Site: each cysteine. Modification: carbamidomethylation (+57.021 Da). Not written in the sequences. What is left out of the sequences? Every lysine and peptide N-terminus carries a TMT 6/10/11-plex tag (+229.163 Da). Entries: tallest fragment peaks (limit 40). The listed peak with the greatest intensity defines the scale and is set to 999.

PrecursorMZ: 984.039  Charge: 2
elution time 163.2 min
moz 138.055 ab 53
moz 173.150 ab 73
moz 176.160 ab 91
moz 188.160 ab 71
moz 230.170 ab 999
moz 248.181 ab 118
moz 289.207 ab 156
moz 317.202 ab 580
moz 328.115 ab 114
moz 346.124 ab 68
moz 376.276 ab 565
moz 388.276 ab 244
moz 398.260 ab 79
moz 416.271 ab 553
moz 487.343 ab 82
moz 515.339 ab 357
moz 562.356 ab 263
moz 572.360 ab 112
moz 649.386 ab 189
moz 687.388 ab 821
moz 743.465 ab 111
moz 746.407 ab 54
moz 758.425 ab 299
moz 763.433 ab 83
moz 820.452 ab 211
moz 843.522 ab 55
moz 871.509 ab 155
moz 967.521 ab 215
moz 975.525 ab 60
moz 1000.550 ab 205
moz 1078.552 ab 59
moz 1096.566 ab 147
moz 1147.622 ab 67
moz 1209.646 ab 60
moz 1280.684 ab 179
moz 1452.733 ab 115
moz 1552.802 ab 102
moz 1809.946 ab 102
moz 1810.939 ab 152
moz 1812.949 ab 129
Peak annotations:
y1+ +K 376.28
y2+ +W 562.36
y3+ +S 649.39
y4+ +N 763.43
y5+ +G 820.45
y6+ +F 967.52
y7+ +E 1096.57
y8+ +L 1209.65
y9+ +A 1280.68
y11+ +GD 1452.73
b1+ +S 317.20
b2+ +V 416.27
b3+ +V 515.34
b4+ +G 572.36
b5+ +D 687.39
b6+ +A 758.43
b7+ +L 871.51
b8+ +E 1000.55
b9+ +F 1147.62
y4-NH3+ 746.41
y7-H2O+ 1078.55
b2-H2O+ 398.26
a1+ 289.21
a2+ 388.28
a3+ 487.34
p-NH3++ 975.53
tag ion 230.17
Best hit: SVVGDALEFGNSWK (near certain)
Chemical formula: C84[13C]8H141N19[15N]2O26
Calculated monoisotopic mass: 1966.0566 Da
Intensity explained: 85%
Bond coverage: 13 of 13
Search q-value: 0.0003
Species: Homo sapiens
Neutral mass: 1966.063 Da

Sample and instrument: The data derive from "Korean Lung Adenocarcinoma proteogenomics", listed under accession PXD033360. Source species: Homo sapiens. Recorded for this sample: material: lung tissue; clinical group: never-smoker lung adenocarcinoma without EGFR or ALK alteration; extract: tryptic peptides, high-pH reversed-phase fraction, global proteome; fraction: 5. The peptides come from proteins digested with trypsin. The peptide ions were fragmented by HCD; the mass spectrometer was Q Exactive.